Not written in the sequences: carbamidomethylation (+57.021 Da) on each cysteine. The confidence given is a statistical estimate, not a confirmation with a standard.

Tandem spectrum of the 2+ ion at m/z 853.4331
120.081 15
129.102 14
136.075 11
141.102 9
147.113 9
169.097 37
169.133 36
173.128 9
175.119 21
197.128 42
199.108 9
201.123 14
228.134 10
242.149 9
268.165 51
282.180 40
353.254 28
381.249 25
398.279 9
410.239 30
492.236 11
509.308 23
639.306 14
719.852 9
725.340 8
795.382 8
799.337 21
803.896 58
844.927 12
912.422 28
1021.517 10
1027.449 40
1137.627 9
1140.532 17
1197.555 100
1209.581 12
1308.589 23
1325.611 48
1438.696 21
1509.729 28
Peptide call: VPALQGLDLCFSTER (confidence 0.99)
Modified residues: only the fixed ones
Monoisotopic mass: 1704.8505 Da
Precursor error: +0.7 ppm
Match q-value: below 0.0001
Residues whose order the peaks leave open: S12-E14
Explained peaks:
175.119: y1
492.236: y4
639.306: y5
799.337: y6
912.422: y7
1027.449: y8
1140.532: y9
1197.555: y10
1325.611: y11
1438.696: y12
719.852: y12^2
1509.729: y13
803.896: y14^2
197.128: b2
268.165: b3
381.249: b4
509.308: b5
1308.589: y11-NH3
795.382: y14-NH3^2
169.133: a2
353.254: a4
141.102: internal PA-CO
169.097: internal PA
242.149: internal LQ
282.180: internal PAL
410.239: internal PALQ
120.081: F immonium

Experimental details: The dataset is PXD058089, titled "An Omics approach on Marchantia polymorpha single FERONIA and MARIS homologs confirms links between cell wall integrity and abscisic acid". Derived from Marchantia polymorpha. Experimental condition: run type: fraction series; material: thallus with rhizoids; pooled conditions: Tak-1, Tak-2, Mpfer-1, Mpmri-1; extract: strong cation exchange fractionation; fraction: SCX fraction 8. Proteolysis was carried out with trypsin. Instrument used: Q Exactive Plus. Fragmentation used: HCD.